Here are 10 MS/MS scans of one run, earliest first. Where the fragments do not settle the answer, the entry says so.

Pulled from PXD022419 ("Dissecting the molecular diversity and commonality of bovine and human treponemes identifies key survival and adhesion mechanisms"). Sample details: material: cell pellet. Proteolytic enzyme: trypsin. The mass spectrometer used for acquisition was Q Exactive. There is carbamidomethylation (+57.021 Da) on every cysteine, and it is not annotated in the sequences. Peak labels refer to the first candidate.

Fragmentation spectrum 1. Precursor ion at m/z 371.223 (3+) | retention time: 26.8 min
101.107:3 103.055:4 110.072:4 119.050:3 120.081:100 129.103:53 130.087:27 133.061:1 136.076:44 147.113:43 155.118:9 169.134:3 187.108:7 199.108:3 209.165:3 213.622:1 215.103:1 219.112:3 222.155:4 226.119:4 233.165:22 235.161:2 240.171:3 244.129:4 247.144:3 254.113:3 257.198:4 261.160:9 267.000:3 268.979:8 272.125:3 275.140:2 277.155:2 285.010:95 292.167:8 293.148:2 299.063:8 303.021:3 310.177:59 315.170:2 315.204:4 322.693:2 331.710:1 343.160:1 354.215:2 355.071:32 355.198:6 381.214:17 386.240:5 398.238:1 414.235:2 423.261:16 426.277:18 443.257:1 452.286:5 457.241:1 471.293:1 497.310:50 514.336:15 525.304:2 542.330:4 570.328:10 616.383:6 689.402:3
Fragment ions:
| m/z | ion |
|---|---|
| 147.113 | y1 |
| 310.177 | y2 |
| 423.261 | y3 |
| 570.328 | y4 |
| 257.198 | b2 |
| 129.103 | b2(2+) |
| 471.293 | b4 |
| 542.330 | b5 |
| 689.402 | b6 |
| 130.087 | y1-17 |
| 292.167 | y2-18 |
| 293.148 | y2-17 |
| 277.155 | y4-17(2+) |
| 240.171 | b2-17 |
| 354.215 | b3-18 |
| 355.198 | b3-17 |
| 525.304 | b5-17 |
| 101.107 | a1 |
| 514.336 | a5 |
| 187.108 | internal DV-28 |
| 215.103 | internal DV |
| 219.112 | internal AF |
| 233.165 | internal FI-28 |
| 244.129 | internal KD |
| 261.160 | internal FI |
| 414.235 | internal KDVA |
| 120.081 | F immonium |
| 136.076 | Y immonium |
Possible peptides: {"KKDVAFIYK": "99%"}
Formula: C54H86N12O13; Monoisotopic mass: 1110.6437 Da; Share of listed intensity explained: 59%; Bond coverage: 6 of 8; Measured neutral mass: 1110.647 Da

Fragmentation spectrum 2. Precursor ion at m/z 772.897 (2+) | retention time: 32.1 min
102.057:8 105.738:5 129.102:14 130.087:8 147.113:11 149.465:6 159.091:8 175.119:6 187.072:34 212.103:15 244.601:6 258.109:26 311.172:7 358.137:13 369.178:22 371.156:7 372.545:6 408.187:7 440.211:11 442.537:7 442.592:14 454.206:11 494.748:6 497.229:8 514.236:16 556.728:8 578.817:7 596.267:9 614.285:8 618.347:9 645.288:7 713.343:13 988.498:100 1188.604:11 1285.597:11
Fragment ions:
| m/z | ion |
|---|---|
| 147.113 | y1 |
| 618.347 | y5 |
| 988.498 | y9 |
| 494.748 | y9(2+) |
| 1188.604 | y11 |
| 187.072 | b2 |
| 258.109 | b3 |
| 129.102 | y1-18 |
| 130.087 | y1-17 |
| 102.057 | a1 |
| 371.156 | internal PSAD |
Possible peptides: {"EGAVSLPSADKDVEK": "90%"}
Formula: C65H109N17O26; Monoisotopic mass: 1543.7730 Da; Share of listed intensity explained: 50%; Bond coverage: 6 of 14; Measured neutral mass: 1543.779 Da

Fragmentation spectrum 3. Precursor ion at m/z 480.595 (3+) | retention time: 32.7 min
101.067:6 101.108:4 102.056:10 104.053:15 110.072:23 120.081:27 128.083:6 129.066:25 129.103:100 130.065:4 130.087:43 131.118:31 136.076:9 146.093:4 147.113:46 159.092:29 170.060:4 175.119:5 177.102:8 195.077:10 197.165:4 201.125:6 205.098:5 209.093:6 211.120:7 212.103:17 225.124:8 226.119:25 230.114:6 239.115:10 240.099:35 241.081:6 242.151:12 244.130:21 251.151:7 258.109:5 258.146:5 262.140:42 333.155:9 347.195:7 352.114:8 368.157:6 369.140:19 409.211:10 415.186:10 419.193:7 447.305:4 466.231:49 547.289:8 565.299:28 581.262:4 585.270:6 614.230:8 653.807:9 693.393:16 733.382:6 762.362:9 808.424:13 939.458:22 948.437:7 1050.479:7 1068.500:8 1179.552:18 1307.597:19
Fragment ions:
| m/z | ion |
|---|---|
| 147.113 | y1 |
| 347.195 | y3 |
| 762.362 | y7 |
| 948.437 | y8 |
| 547.289 | b9(2+) |
| 129.103 | y1-18 |
| 130.087 | y1-17 |
| 258.146 | y2-18 |
| 101.108 | a1 |
| 102.056 | E immonium |
| 110.072 | H immonium |
| 159.092 | W immonium |
Possible peptides: {"KLLHWADQTAEK": "90%"}
Formula: C65H102N18O19; Monoisotopic mass: 1438.7569 Da; Share of listed intensity explained: 31%; Bond coverage: 4 of 11; Measured neutral mass: 1438.763 Da
Probable second peptide in the scan: IQQEMDKVGFDK [z=3] - b2 242.151, y2 262.140, y4 466.231, y5 565.299, y6 693.393, y7 808.424, y8 939.458, y9 1068.500

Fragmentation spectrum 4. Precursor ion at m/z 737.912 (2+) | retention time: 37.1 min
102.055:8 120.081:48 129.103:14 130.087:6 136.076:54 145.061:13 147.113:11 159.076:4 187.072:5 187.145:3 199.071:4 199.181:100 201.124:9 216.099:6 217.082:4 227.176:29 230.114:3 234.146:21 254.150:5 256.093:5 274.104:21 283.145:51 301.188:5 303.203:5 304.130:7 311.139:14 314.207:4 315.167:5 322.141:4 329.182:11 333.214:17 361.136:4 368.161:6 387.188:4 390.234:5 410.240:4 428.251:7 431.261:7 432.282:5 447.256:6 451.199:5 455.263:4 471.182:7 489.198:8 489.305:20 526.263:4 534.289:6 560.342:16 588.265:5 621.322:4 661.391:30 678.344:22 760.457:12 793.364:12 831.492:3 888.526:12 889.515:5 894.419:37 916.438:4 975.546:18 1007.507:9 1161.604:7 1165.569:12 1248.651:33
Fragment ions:
| m/z | ion |
|---|---|
| 147.113 | y1 |
| 234.146 | y2 |
| 333.214 | y3 |
| 432.282 | y4 |
| 489.305 | y5 |
| 560.342 | y6 |
| 661.391 | y7 |
| 760.457 | y8 |
| 831.492 | y9 |
| 888.526 | y10 |
| 975.546 | y11 |
| 1161.604 | y13 |
| 1248.651 | y14 |
| 227.176 | b2 |
| 314.207 | b3 |
| 129.103 | y1-18 |
| 130.087 | y1-17 |
| 199.181 | a2 |
| 145.061 | internal SG |
| 159.076 | internal GE-28 |
| 187.072 | internal GE |
| 199.071 | internal ES-18 |
| 201.124 | internal IS |
| 216.099 | internal SGA |
| 217.082 | internal ES |
| 230.114 | internal TAG |
| 256.093 | internal SGE-18 |
| 274.104 | internal SGE |
| 315.167 | internal SGAV |
| 329.182 | internal GAVT |
| 361.136 | internal SGES |
| 387.188 | internal ISGE |
| 102.055 | E immonium |
Possible peptides: {"IISGESGAVTAGVVSK": "99%"}
Formula: C63H111N17O23; Monoisotopic mass: 1473.8039 Da; Share of listed intensity explained: 55%; Bond coverage: 13 of 15; Measured neutral mass: 1473.809 Da
Probable second peptide in the scan: FYGTITDGSSGSGVK [z=2] - y3 303.203, b2 311.139, b3 368.161, y4 390.234, y5 447.256, y6 534.289, y7 621.322, y8 678.344, y10 894.419, y11 1007.507, y13 1165.569

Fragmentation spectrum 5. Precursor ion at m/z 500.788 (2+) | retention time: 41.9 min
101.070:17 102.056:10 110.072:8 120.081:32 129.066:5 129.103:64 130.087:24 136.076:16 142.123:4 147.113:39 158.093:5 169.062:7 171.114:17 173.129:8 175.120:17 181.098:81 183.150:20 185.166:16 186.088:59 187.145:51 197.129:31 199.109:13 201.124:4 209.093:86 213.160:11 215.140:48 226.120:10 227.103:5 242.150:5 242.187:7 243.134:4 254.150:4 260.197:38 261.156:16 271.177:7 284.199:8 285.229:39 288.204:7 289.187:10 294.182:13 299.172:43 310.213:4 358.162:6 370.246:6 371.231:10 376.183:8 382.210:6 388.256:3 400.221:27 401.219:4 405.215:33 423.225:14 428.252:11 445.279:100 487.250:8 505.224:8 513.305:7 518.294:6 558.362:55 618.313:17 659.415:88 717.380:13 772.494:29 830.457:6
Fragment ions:
| m/z | ion |
|---|---|
| 147.113 | y1 |
| 261.156 | y2 |
| 376.183 | y3 |
| 505.224 | y4 |
| 618.313 | y5 |
| 717.380 | y6 |
| 830.457 | y7 |
| 171.114 | b2 |
| 284.199 | b3 |
| 129.103 | y1-18 |
| 130.087 | y1-17 |
| 102.056 | E immonium |
Possible peptides: {"GIIVLEDNK": "90%"}
Formula: C44H77N11O15; Monoisotopic mass: 999.5601 Da; Share of listed intensity explained: 17%; Bond coverage: 7 of 8; Measured neutral mass: 999.561 Da
Probable second peptide in the scan: EPITLGQIK [z=2] - b2 227.103, y2 260.197, y3 388.256, y4 445.279, y5 558.362, y6 659.415, y7 772.494

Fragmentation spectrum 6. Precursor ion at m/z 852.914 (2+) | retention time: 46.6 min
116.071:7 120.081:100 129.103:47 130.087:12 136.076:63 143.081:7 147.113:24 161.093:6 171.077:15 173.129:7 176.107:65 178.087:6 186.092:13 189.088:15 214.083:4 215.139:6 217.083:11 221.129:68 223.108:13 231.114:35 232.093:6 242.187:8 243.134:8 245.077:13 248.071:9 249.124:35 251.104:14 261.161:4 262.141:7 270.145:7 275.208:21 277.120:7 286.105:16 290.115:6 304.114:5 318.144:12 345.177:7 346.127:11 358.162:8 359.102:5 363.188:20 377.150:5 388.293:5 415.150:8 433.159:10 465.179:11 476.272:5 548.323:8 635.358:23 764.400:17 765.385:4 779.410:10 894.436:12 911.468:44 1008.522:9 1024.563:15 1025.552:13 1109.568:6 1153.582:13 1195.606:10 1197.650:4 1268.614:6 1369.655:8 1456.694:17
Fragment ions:
| m/z | ion |
|---|---|
| 147.113 | y1 |
| 275.208 | y2 |
| 388.293 | y3 |
| 548.323 | y4 |
| 635.358 | y5 |
| 764.400 | y6 |
| 911.468 | y7 |
| 1024.563 | y8 |
| 1153.582 | y9 |
| 1268.614 | y10 |
| 1369.655 | y11 |
| 1456.694 | y12 |
| 249.124 | b2 |
| 129.103 | y1-18 |
| 130.087 | y1-17 |
| 894.436 | y7-17 |
| 231.114 | b2-18 |
| 318.144 | b3-18 |
| 221.129 | a2 |
| 161.093 | internal TS-28 |
| 171.077 | internal TS-18 |
| 189.088 | internal TS |
| 215.139 | internal EL-28 |
| 217.083 | internal TD |
| 242.187 | internal IK |
| 243.134 | internal EL |
| 245.077 | internal DE |
| 248.071 | internal SC |
| 261.161 | internal LF |
| 277.120 | internal FE |
| 286.105 | internal STD-18 |
| 304.114 | internal STD |
| 346.127 | internal TDE |
| 358.162 | internal DEL |
| 433.159 | internal STDE |
| 120.081 | F immonium |
Possible peptides: {"FTSTDELFESCIKK": "99%"}
Formula: C75H117N17O26S; Monoisotopic mass: 1703.8076 Da; Share of listed intensity explained: 66%; Bond coverage: 12 of 13; Measured neutral mass: 1703.813 Da

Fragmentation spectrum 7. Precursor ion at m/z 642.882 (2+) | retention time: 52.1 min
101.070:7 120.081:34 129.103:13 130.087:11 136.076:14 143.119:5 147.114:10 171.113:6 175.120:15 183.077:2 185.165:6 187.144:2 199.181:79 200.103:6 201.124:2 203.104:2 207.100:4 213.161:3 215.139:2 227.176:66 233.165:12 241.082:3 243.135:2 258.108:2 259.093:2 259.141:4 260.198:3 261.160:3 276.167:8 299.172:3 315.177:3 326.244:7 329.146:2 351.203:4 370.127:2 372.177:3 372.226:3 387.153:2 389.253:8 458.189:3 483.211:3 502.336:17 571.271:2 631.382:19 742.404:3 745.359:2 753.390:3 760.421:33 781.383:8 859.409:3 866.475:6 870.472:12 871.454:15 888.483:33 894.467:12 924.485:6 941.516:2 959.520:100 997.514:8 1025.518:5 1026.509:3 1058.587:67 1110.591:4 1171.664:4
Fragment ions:
| m/z | ion |
|---|---|
| 175.120 | y1 |
| 276.167 | y2 |
| 389.253 | y3 |
| 502.336 | y4 |
| 631.382 | y5 |
| 760.421 | y6 |
| 888.483 | y7 |
| 959.520 | y8 |
| 1058.587 | y9 |
| 1171.664 | y10 |
| 227.176 | b2 |
| 326.244 | b3 |
| 259.141 | y2-17 |
| 372.226 | y3-17 |
| 870.472 | y7-18 |
| 871.454 | y7-17 |
| 941.516 | y8-18 |
| 199.181 | a2 |
| 143.119 | internal VA-28 |
| 171.113 | internal VA |
| 185.165 | internal LV-28 |
| 187.144 | internal LT-28 |
| 200.103 | internal AQ |
| 213.161 | internal LV |
| 215.139 | internal LT |
| 241.082 | internal EE-18 |
| 243.135 | internal EL |
| 258.108 | internal QE |
| 259.093 | internal EE |
| 299.172 | internal VAQ |
| 329.146 | internal AQE |
| 372.177 | internal EEL |
| 387.153 | internal QEE |
| 458.189 | internal AQEE |
| 101.070 | Q immonium |
Possible peptides: {"LLVAQEELLTR": "99%"}
Formula: C57H101N15O18; Monoisotopic mass: 1283.7449 Da; Share of listed intensity explained: 75%; Bond coverage: 10 of 10; Measured neutral mass: 1283.749 Da

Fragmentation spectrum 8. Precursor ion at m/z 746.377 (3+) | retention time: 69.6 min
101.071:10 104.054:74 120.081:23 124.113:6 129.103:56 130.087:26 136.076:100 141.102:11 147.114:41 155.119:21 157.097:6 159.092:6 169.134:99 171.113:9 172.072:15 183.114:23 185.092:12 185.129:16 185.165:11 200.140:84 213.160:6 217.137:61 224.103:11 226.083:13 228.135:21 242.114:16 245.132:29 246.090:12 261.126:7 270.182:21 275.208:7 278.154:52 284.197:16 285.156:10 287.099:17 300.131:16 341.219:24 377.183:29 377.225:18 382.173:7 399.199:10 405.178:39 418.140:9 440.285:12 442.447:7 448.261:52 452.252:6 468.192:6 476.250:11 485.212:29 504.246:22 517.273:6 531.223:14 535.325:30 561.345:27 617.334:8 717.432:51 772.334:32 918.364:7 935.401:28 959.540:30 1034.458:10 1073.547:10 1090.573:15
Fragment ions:
| m/z | ion |
|---|---|
| 147.114 | y1 |
| 278.154 | y2 |
| 377.225 | y3 |
| 448.261 | y4 |
| 561.345 | y5 |
| 717.432 | y7 |
| 959.540 | y9 |
| 1090.573 | y10 |
| 245.132 | b2 |
| 531.223 | b5 |
| 772.334 | b8 |
| 935.401 | b9 |
| 1034.458 | b10 |
| 129.103 | y1-18 |
| 130.087 | y1-17 |
| 261.126 | y2-17 |
| 1073.547 | y10-17 |
| 918.364 | b9-17 |
| 217.137 | a2 |
| 157.097 | internal GV |
| 171.113 | internal AV |
| 172.072 | internal NG |
| 185.092 | internal PS |
| 185.129 | internal IA |
| 185.165 | internal VL-28 |
| 213.160 | internal VL |
| 224.103 | internal PSG-18 |
| 242.114 | internal PSG |
| 246.090 | internal MN |
| 270.182 | internal GVI |
| 284.197 | internal VIA |
| 285.156 | internal QGV |
| 287.099 | internal NGD |
| 300.131 | internal NQG |
| 341.219 | internal GVIA |
| 399.199 | internal NQGV |
| 405.178 | internal PSGY |
| 418.140 | internal MNGD |
| 504.246 | internal PSGYV |
| 617.334 | internal PSGYVL |
| 101.071 | Q immonium |
| 104.054 | M immonium |
| 136.076 | Y immonium |
Possible peptides: {"LMNGDPSGYVLMNQGVIAVMK": "99%"}
Formula: C97H161N25O29S3; Monoisotopic mass: 2236.1054 Da; Share of listed intensity explained: 70%; Bond coverage: 13 of 20; Measured neutral mass: 2236.109 Da

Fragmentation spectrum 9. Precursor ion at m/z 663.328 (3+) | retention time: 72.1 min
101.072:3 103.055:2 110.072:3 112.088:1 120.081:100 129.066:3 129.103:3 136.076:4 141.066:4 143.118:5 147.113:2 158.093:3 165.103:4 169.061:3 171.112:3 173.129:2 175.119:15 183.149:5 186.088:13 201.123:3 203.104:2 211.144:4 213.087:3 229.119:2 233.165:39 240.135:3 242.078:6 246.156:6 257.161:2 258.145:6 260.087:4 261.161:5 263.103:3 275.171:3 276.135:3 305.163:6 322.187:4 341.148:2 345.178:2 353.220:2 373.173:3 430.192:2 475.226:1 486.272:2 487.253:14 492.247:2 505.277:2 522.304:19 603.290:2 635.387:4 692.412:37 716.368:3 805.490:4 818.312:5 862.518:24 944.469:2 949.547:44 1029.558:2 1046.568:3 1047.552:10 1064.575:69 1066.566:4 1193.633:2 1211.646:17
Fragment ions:
| m/z | ion |
|---|---|
| 175.119 | y1 |
| 246.156 | y2 |
| 475.226 | y4 |
| 603.290 | y5 |
| 716.368 | y6 |
| 944.469 | y8 |
| 818.312 | b6 |
| 158.093 | y1-17 |
| 101.072 | Q immonium |
| 110.072 | H immonium |
| 112.088 | R-17 immonium |
| 120.081 | F immonium |
Possible peptides: {"M[Oxidation]HEFQEIIDLLQNDAR": "90%"}
Formula: C85H134N24O29S; Monoisotopic mass: 1986.9469 Da; Share of listed intensity explained: 26%; Bond coverage: 7 of 15; Measured neutral mass: 1986.962 Da
Probable second peptide in the scan: IFDSGLGISIFR [z=2] - b2 261.161, y2 322.187, y4 522.304, y5 635.387, y6 692.412, y7 805.490, y8 862.518, y9 949.547, y10 1064.575, y11 1211.646

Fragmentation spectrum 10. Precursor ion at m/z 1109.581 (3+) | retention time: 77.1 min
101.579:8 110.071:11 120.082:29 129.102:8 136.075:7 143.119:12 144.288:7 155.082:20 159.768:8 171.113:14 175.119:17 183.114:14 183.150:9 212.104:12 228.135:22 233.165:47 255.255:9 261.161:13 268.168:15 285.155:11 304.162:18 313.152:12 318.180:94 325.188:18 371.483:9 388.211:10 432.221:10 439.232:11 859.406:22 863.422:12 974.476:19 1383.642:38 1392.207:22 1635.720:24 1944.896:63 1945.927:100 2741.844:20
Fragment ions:
| m/z | ion |
|---|---|
| 175.119 | y1 |
| 304.162 | y2 |
| 863.422 | y7 |
| 432.221 | y7(2+) |
| 1383.642 | y13 |
| 1945.927 | y19 |
| 261.161 | b2 |
| 318.180 | b3 |
| 859.406 | y17-18(2+) |
| 233.165 | a2 |
| 143.119 | internal GL-28 |
| 155.082 | internal PG |
| 171.113 | internal GL |
| 212.104 | internal NP |
| 228.135 | internal LN |
| 268.168 | internal PGI |
| 285.155 | internal GLN |
| 325.188 | internal LNP |
| 110.071 | H immonium |
| 120.082 | F immonium |
| 136.075 | Y immonium |
Possible peptides: {"IFGLNPGIGLAAGSIPLTGGHGTSGAFGPYLEER": "60%"}
Measured neutral mass: 3325.721 Da